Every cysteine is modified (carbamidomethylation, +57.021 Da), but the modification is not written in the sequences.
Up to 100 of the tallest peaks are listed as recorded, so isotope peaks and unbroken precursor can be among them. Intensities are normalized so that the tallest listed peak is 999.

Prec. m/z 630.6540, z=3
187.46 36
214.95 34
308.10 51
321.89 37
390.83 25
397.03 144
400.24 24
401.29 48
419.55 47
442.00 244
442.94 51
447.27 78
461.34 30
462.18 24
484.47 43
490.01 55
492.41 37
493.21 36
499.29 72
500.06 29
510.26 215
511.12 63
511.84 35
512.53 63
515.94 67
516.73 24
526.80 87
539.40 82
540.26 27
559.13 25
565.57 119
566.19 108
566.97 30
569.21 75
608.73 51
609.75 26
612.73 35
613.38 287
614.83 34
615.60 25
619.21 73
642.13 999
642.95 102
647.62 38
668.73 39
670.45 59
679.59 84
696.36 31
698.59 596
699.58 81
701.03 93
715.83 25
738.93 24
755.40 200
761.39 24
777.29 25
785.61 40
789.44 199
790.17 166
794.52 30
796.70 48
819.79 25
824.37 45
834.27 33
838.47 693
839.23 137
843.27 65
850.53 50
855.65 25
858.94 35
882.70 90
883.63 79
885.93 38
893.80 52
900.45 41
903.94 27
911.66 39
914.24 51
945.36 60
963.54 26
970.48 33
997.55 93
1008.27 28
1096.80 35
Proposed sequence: TLS[+79.9663]LLGEVDPAVVGHFR
Confidence in the match: 0.99
Modifications: phosphorylation on S3
Calculated mass: 1888.9448 Da
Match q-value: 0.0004
Peak assignments: 642.13 -> y12++ | 838.47 -> y15++ | 698.59 -> y13++ | 613.38 -> y11++ | 442.00 -> y8++ | 510.26 -> b5-H3PO4 | 755.40 -> y14++ | 789.44 -> y15-H3PO4++ | 997.55 -> y9 | 882.70 -> y8 | 526.80 -> y15-H3PO4+++ | 511.12 -> b5-H3PO4 isotope

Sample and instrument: Sample details: organism: Chlamydomonas reinhardtii; material: cells; genotype: wild type; medium: photoautotrophic, nitrogen-deficient, air with 5% CO2. The sample was digested using trypsin. Instrument = LTQ Orbitrap. Fragment masses are of low resolution, good to about 0.5 m/z.